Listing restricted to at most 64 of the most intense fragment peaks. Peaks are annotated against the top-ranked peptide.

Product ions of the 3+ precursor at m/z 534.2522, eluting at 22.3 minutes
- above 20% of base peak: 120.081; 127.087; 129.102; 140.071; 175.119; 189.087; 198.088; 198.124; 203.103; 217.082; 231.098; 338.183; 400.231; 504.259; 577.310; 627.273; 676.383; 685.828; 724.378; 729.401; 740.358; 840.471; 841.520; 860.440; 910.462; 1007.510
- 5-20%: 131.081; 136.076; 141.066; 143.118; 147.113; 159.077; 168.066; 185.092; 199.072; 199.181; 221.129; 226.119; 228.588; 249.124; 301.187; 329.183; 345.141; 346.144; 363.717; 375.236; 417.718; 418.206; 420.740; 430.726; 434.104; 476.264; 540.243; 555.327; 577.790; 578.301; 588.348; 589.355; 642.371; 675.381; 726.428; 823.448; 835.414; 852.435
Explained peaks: 175.119 is y(1) +R, 400.231 is y(3) +PQ, 642.371 is y(5) +NK, 729.401 is y(6) +S, 860.440 is y(7) +M, 430.726 is y(7)^2+, 1007.510 is y(8) +F, 504.259 is y(8)^2+, 577.790 is y(9)^2+ +F, 685.828 is y(11)^2+ +DT, 231.098 is b(2) +TE, 203.103 is a(2), 120.081 is immonium F
Proposed sequence: TEDTFFMSNKPQR
Confidence: high
Modifications: none; Chemical formula: C69H105N19O23S; Mass error: -0.2 ppm; Source protein: Centrosomal protein of 192 kDa (CEP192, Q8TEP8); Protein positions: 688-700; Precursor neutral mass: 1599.735 Da; Order taken from the database: T1-E2, D3-T4, N9-K10, P11-Q12

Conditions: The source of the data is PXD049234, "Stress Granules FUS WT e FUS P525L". Taxonomy: Homo sapiens. The sample: material: stress granule immunoprecipitate; genotype: FUS wild type; treatment: anti-GFP pull-down (GFP-G3BP1); stress: sodium arsenite 0.5 mM. Digestion protease: trypsin. MS/MS on Orbitrap Exploris 480, fragmentation by HCD.